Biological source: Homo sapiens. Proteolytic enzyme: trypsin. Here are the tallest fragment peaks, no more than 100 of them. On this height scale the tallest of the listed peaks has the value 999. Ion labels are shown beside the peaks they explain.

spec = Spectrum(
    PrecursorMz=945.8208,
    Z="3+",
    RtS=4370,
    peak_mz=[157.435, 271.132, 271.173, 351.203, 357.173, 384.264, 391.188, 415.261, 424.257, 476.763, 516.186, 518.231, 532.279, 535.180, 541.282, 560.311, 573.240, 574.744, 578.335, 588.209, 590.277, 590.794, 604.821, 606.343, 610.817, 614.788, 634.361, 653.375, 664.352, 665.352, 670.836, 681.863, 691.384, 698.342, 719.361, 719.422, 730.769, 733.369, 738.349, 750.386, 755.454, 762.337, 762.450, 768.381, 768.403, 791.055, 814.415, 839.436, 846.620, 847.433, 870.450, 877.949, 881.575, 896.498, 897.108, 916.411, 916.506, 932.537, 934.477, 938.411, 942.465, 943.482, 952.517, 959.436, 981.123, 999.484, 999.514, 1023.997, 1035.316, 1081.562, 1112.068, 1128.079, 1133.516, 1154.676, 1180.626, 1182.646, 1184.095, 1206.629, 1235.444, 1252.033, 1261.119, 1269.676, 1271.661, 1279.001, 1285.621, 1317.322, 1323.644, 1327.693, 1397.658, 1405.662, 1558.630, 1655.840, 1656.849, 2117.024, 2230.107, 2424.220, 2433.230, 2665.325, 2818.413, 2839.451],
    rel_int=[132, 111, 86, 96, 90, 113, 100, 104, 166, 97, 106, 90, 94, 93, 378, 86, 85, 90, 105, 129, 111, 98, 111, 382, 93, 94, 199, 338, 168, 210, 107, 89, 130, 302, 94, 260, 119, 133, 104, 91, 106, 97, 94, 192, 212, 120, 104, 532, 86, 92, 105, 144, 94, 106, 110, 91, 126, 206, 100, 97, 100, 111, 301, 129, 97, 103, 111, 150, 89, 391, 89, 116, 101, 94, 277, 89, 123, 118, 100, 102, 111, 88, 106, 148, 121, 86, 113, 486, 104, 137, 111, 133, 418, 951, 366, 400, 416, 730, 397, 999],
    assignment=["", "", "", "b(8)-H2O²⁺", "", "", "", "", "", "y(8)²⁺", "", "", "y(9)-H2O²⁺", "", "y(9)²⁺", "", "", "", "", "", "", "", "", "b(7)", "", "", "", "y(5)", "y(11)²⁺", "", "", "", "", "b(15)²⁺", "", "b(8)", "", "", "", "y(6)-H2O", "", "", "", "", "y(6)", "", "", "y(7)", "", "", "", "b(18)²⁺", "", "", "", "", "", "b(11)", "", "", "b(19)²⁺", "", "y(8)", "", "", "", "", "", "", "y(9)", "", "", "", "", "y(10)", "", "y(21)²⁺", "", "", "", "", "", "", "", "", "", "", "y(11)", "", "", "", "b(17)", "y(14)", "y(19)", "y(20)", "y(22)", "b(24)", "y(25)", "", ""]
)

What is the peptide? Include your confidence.
AVGALGHLAAAC[Carbamidomethyl]STDLFVELADHLLDR (confidence 99%)

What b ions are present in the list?
b7, b8, b11, b15, b17, b18, b19 and b24.

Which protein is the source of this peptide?
Cullin-associated NEDD8-dissociated protein 2 (CAND2, O75155), residues 195 to 221.